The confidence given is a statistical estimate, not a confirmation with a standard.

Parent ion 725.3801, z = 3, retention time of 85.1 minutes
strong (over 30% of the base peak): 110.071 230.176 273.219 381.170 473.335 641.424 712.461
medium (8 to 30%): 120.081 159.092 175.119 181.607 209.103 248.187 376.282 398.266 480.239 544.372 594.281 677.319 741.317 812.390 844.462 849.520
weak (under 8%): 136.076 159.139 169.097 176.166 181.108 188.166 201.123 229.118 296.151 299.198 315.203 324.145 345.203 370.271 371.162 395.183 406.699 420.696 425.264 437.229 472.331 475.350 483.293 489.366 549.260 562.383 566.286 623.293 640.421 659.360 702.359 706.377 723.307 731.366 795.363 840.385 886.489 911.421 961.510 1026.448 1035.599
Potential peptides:
* (tmt)-C(triox)VNM(ox)VADLWHAPAPK(tmt) (very likely, 90%)
Modifications: a TMT 6/10/11-plex tag on the N-terminus, trioxidation on C1, oxidation on M4 and a TMT 6/10/11-plex tag on K15
Chemical formula: C90[13C]8H154N22[15N]2O27S2
Calculated monoisotopic mass: 2173.1066 Da
Explained peaks: 376.282 = y(1) | 473.335 = y(2) | 544.372 = y(3) | 641.424 = y(4) | 712.461 = y(5) | 849.520 = y(6) | 425.264 = y(6)++ | 1035.599 = y(7) | 381.170 = b(1) | 480.239 = b(2) | 594.281 = b(3) | 741.317 = b(4) | 840.385 = b(5) | 911.421 = b(6) | 1026.448 = b(7) | 659.360 = y(10)-NH3++ | 677.319 = b(4)-CH4SO | 723.307 = b(4)-H2O | 566.286 = a(3) | 812.390 = a(5) | 169.097 = int. AP | 181.108 = int. HA-CO | 201.123 = int. DL-CO | 209.103 = int. HA | 229.118 = int. DL | 296.151 = int. WH-CO | 324.145 = int. WH | 395.183 = int. WHA | 110.071 = imm(H) | 159.092 = imm(W)

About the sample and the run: The material is from Escherichia coli. The study tests how a high-abundance recombinant protein (BSA) interferes with quantification of E. coli host cell proteins in TMT-multiplexed carrier-proteome experiments. It compares MS2 and MS3 (SPS with real-time search) acquisition methods and introduces an interference detection channel to flag co-isolation and co-fragmentation. Sample details: strain: DH5-alpha; material: cell lysate digest; medium: LB broth. The sample was digested using trypsin. Acquired on Orbitrap Fusion with HCD.